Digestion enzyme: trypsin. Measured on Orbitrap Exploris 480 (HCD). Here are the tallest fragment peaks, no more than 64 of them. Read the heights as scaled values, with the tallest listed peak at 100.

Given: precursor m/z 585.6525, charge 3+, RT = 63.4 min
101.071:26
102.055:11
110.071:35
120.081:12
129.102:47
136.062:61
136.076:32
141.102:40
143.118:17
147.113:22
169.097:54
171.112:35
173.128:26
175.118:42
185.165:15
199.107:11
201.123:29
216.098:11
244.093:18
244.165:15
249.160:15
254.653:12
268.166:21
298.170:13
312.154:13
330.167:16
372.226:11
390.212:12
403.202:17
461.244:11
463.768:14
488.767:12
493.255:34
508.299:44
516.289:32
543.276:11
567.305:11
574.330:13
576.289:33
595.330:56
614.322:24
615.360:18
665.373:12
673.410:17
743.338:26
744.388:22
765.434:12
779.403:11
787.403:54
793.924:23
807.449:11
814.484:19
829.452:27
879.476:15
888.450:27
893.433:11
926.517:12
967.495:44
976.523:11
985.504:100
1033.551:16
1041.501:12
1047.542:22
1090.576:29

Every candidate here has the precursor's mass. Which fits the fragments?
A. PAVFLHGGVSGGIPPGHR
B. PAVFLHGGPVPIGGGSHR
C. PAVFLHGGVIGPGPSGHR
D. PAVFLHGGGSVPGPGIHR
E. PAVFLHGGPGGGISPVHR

E, sequence PAVFLHGGPGGGISPVHR. Matches (b and y ions) = 13 for A, 14 for B, 13 for C, 13 for D and 20 for E.

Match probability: 99%
Annotation: 595.330 y5; 169.097 b2; 508.299 y4; 175.118 y1; 141.102 a2; 110.071 Imm-H; 1090.576 y12; 829.452 y17++; 614.322 y13++; 793.924 y16++; 1047.542 b12; 744.388 y15++; 268.166 b3; 1033.551 y11; 879.476 y9; 298.170 y5++; 765.434 y7; 390.212 b8++; 254.653 y4++; 665.373 b6; 488.767 y10++; 120.081 Imm-F; 976.523 y10